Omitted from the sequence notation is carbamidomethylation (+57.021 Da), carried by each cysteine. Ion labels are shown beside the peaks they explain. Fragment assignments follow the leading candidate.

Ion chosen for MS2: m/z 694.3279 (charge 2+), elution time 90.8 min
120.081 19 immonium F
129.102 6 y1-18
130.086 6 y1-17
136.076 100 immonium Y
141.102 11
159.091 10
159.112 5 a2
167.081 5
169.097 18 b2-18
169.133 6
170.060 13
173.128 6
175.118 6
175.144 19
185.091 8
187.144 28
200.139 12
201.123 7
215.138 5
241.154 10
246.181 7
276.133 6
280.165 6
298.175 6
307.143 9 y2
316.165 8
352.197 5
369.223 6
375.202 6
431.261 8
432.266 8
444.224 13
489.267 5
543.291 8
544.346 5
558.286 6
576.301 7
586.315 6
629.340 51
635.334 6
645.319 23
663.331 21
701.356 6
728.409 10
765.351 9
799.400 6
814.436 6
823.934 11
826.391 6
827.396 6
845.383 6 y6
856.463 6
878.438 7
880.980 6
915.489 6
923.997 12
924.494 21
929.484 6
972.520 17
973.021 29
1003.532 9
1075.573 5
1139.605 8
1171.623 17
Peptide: VSGGELFDYICK
Assignment confidence: 0.60
Measured neutral mass: 1386.641 Da

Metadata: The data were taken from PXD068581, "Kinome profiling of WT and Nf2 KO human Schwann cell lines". This one is from Homo sapiens. Sample conditions: strain: hTERT ipn02.3 2lambda Schwann cell line; material: cultured Schwann cells; genotype: NF2 knockout; clone: NF2 knockout clone 3; medium: DMEM with 10% fetal bovine serum; extract: multiplexed kinase inhibitor bead (MIB) enrichment. Protease: trypsin. The peptide ions were fragmented by HCD; the mass spectrometer was Q Exactive HF.